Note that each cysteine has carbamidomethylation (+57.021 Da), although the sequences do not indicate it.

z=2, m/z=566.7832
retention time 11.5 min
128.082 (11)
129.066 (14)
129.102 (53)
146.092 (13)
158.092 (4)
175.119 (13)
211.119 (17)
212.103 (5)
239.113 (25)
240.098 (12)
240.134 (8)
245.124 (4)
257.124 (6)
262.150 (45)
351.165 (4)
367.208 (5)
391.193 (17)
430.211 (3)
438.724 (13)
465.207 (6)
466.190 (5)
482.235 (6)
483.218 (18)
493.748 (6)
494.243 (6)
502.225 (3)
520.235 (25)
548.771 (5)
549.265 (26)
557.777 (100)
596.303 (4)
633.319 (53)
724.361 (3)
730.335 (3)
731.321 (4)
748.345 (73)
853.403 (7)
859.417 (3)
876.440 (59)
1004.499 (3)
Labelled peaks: y1 175.119, y2 262.150, y3 391.193, y4 520.235, y5 633.319, y6 748.345, y7 876.440, y7²⁺ 438.724, y8 1004.499, b2 257.124, y1-NH3 158.092, y2-NH3 245.124, y4-H2O 502.225, y6-H2O 730.335, y6-NH3 731.321, y7-NH3 859.417, y7-NH3²⁺ 430.211, y8-H2O²⁺ 493.748, y8-NH3²⁺ 494.243, b2-H2O 239.113, b2-NH3 240.098, b3-H2O 367.208, b4-H2O 482.235, b4-NH3 483.218, b5-NH3 596.303, b6-H2O 724.361, b7-H2O 853.403, precursor-H2O²⁺ 557.777
Call: QQKDLEESR, confident, 99%
Modified residues: none; Chemical formula: C45H77N15O19; Calculated monoisotopic mass: 1131.5520 Da; Precursor mass error: -0.1 ppm; Share of listed intensity explained: 76%; Bond coverage: 8 of 8; Order taken from the database: none

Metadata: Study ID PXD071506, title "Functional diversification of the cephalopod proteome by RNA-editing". Species listed for the study: Homo sapiens and Doryteuthis pealeii. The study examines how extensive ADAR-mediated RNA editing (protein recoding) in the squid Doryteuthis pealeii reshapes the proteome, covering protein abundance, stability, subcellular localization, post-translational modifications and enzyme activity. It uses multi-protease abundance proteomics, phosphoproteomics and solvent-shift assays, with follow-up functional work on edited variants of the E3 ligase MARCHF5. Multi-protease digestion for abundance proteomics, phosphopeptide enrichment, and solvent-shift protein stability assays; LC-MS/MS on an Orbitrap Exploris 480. Cleavage enzyme: trypsin. The spectra come from Orbitrap Exploris 480, and fragmentation was by HCD.